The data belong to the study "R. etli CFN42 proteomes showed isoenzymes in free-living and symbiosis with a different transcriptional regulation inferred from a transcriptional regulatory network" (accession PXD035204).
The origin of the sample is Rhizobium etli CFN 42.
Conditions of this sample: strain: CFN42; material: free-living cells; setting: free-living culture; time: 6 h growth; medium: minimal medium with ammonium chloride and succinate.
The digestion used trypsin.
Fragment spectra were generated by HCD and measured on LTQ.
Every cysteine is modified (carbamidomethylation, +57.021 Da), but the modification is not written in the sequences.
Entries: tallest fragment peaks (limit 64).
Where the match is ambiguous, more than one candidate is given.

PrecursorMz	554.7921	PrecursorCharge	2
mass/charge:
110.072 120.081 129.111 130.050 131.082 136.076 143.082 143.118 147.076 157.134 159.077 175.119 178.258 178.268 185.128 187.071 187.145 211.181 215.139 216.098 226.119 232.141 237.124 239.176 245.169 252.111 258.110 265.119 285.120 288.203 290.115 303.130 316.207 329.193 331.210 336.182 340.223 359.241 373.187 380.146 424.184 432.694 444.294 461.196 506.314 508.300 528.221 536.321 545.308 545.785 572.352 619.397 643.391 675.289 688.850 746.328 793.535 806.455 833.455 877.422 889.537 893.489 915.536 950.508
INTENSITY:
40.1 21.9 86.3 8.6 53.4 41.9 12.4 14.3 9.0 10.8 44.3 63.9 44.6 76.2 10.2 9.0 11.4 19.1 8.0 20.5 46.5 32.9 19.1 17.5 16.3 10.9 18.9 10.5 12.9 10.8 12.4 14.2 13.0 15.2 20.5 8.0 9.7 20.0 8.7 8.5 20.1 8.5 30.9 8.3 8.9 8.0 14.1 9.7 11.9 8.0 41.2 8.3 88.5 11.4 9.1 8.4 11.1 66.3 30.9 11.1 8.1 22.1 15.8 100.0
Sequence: SAGSYAQLVGR
How sure: very high
Next best: none
Calculated mass: 1107.5673 Da | Matched intensity: 44% | Bonds covered: 9 of 10 | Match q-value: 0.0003 | Species: Rhizobium etli | Observed mass: 1107.570 Da | Residues whose order the peaks leave open: S1-A2
Ion assignments:
mz,ion
131.082,a2
136.076,Y immonium
159.077,b2
175.119,y1
216.098,b3
232.141,y2
285.120,b4-H2O
303.130,b4
331.210,y3
444.294,y4
545.785,precursor-H2O^2
572.352,y5
643.391,y6
806.455,y7
893.489,y8
950.508,y9